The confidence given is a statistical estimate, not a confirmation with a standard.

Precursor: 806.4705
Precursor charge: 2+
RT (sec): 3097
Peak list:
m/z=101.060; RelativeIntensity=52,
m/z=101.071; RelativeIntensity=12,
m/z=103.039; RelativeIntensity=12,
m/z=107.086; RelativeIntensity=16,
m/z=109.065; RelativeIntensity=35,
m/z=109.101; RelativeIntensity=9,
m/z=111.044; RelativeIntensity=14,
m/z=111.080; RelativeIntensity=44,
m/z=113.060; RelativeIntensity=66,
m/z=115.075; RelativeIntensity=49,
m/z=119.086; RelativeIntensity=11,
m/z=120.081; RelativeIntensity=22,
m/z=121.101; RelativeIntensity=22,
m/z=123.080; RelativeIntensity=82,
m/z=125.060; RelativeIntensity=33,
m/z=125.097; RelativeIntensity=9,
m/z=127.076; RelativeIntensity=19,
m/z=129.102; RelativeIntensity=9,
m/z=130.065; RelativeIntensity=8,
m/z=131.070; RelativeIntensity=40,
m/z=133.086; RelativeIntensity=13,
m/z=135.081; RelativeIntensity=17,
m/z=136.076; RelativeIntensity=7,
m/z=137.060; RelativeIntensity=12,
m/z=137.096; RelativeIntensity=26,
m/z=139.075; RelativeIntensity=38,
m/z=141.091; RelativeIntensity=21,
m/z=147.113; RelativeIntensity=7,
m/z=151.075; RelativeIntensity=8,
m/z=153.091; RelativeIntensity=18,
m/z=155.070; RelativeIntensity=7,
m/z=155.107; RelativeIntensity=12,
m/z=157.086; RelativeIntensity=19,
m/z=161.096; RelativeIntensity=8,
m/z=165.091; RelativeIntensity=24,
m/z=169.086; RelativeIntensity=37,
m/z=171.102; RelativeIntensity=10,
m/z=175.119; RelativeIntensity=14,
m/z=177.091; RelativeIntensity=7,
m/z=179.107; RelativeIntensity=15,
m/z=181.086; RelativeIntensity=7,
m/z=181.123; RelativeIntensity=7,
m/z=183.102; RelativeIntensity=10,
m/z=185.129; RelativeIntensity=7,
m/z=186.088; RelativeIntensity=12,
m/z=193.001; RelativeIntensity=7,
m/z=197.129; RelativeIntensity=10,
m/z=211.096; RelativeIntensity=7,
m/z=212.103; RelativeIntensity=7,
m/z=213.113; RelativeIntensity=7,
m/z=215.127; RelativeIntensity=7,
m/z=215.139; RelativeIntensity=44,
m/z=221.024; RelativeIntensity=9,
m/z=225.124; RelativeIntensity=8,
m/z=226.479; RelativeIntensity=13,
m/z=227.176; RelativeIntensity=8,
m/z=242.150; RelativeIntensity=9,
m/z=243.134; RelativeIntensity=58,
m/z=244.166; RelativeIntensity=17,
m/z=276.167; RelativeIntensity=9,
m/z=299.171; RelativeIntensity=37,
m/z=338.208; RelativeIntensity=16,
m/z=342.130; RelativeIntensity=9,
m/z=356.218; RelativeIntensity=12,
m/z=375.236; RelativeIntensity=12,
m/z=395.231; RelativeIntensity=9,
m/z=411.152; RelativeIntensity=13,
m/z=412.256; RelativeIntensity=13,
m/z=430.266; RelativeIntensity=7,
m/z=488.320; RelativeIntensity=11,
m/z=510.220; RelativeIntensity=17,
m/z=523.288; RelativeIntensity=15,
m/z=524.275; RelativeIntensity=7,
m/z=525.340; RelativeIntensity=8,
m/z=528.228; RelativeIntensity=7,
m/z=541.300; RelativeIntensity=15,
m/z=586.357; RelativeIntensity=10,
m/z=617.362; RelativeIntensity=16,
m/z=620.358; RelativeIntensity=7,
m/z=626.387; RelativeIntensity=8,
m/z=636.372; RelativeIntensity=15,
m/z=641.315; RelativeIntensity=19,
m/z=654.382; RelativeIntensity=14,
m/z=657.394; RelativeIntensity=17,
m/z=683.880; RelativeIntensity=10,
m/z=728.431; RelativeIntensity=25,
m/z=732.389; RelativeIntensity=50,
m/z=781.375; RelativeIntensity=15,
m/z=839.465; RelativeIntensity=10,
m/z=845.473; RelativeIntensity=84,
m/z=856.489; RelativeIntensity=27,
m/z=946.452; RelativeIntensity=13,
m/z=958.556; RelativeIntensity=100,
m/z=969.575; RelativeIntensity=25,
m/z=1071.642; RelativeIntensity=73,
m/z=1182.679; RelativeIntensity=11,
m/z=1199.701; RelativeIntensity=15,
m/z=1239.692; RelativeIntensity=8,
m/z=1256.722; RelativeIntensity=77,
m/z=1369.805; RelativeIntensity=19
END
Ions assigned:
  101.071 immonium Q
  175.119 y1
  215.139 a2
  225.124 b2-H2O
  243.134 b2
  276.167 y2
  299.171 internal LGQ
  338.208 b3-H2O
  356.218 b3
  375.236 y3
  395.231 b4-H2O
  412.256 internal LLGQ
  488.320 y4
  523.288 b5-H2O
  524.275 b5-NH3
  541.300 b5
  617.362 y5
  620.358 y11-NH3++
  626.387 a6
  636.372 b6-H2O
  654.382 b6
  732.389 y6
  845.473 y7
  958.556 y8
  1071.642 y9
  1182.679 y10-NH3
  1199.701 y10
  1239.692 y11-NH3
  1256.722 y11
  1369.805 y12
Sequences that fit:
1. ELLGQLLLDEIVTR [0.99]
Calculated mass: 1610.9243 Da
Precursor error: +1.3 ppm
Share of listed intensity explained: 39%
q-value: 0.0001
Measured neutral mass: 1610.926 Da
Residues whose order the peaks leave open: E1-L2

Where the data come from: Digestion: trypsin. Instrument = Orbitrap Exploris 480; fragmentation = HCD.